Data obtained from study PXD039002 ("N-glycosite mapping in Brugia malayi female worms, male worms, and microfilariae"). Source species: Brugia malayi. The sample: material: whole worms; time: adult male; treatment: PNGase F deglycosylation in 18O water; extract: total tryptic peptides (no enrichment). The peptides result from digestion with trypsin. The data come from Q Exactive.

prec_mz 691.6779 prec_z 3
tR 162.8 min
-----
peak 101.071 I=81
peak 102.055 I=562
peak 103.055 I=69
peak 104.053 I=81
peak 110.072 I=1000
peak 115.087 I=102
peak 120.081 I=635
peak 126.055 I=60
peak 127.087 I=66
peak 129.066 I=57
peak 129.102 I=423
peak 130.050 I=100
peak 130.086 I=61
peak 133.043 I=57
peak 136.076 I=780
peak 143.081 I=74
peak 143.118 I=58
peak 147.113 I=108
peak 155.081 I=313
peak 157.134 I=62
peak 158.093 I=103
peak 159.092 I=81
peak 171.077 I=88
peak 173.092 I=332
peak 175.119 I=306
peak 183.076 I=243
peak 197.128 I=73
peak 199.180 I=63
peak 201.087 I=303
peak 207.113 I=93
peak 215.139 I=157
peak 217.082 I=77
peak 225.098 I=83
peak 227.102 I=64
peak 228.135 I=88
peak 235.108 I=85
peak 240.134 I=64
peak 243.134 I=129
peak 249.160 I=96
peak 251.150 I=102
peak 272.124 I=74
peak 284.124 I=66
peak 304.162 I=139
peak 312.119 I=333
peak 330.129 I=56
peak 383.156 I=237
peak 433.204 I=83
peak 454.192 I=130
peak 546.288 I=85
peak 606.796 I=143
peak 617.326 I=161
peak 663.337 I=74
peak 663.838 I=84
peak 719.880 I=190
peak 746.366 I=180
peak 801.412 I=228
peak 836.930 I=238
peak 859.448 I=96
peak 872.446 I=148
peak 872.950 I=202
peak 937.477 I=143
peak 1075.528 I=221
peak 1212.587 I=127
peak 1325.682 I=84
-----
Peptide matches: {"EAEAAYILHSEIEAIEER": "secure"}
Modified residues: none; Molecular formula: C90H141N23O33; Theoretical neutral mass: 2072.0062 Da; Precursor error: +2.7 ppm; Matched intensity: 71%; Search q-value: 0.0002; Neutral mass: 2072.012 Da; Order not shown by the fragments: E1-A2, S10-E11
Annotated peaks: 175.119 is y1, 304.162 is y2, 433.204 is y3, 546.288 is y4, 617.326 is y5, 746.366 is y6, 859.448 is y7, 1075.528 is y9, 1212.587 is y10, 606.796 is y10++, 663.337 is y11++, 719.880 is y12++, 801.412 is y13++, 836.930 is y14++, 872.446 is y15++, 201.087 is b2, 330.129 is b3, 158.093 is y1-NH3, 183.076 is b2-H2O, 312.119 is b3-H2O, 383.156 is b4-H2O, 454.192 is b5-H2O, 102.055 is a1, 173.092 is a2, 115.087 is internal-AA-CO, 143.081 is internal-AA, 207.113 is internal-AY-CO, 215.139 is internal-EI-CO, 217.082 is internal-SE, 225.098 is internal-HS, 235.108 is internal-AY, 243.134 is internal-EI, 251.150 is internal-LH, 272.124 is internal-AEA, 110.072 is imm(H), 136.076 is imm(Y), 663.838 is y11++ 13C, 872.950 is y15++ 13C